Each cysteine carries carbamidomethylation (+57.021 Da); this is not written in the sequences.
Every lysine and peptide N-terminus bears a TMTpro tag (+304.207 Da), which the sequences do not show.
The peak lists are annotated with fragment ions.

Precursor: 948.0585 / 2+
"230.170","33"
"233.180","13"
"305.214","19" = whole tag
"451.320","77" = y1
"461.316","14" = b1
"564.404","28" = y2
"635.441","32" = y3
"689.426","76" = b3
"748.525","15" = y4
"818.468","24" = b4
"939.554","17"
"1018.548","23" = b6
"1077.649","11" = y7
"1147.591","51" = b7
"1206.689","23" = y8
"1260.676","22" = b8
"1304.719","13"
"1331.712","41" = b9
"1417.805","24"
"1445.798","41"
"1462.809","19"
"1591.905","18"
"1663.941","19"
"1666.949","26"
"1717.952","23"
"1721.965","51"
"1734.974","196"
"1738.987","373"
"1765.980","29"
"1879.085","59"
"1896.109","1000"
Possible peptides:
1. RLDEAEQ[Deamidated]IALK, tentative, 50%
2. RLDEAEQ[Deamidated]LALK, tentative, 50%
Leucine and isoleucine cannot be told apart here.
Precursor neutral mass: 1894.102 Da

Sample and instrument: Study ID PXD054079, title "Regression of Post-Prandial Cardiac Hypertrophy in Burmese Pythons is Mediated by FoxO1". Sampled organism(s): Python bivittatus. Sample details: material: heart ventricle tissue; mixed: pooled feeding timepoints (TMT multiplex). The proteins had been digested by trypsin. For these measurements the instrument was Q Exactive HF-X. Fragment peaks have been charge-reduced to 1+ wherever their charge could be determined.